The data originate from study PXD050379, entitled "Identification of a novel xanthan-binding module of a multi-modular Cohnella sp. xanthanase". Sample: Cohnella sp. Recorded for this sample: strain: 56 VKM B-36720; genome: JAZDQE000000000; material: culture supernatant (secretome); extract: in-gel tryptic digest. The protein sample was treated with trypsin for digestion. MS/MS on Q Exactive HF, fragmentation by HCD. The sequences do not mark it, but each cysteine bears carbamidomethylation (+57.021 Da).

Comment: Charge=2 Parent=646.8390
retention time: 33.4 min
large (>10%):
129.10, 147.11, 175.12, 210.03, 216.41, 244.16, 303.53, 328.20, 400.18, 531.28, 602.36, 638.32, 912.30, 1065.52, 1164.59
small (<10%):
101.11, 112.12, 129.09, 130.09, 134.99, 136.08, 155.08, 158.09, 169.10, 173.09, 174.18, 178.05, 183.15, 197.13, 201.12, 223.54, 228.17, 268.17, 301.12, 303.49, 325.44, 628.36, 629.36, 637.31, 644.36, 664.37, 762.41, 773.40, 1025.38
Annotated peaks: 101.11 (a1), 129.10 (y1-H2O), 130.09 (y1-NH3), 136.08 (Imm-Y), 147.11 (y1), 228.17 (b2), 268.17 (internal-IPG), 531.28 (y5), 638.32 (precursor-NH3^2), 644.36 (y6), 762.41 (b6), 773.40 (y7), 1065.52 (y9), 1164.59 (y10)
Top candidate: KVYEEIPGTEK
Match probability: 0.99
PTMs: none; Mass error: -2.0 ppm; Share of listed intensity explained: 50%; Cleavages seen: 6 of 10; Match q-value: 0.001; Source protein: Glutamate synthase subunit beta (KB449_12025, A0ABT6THD1); Stretches of unproven order: Y3-E4, P7-E10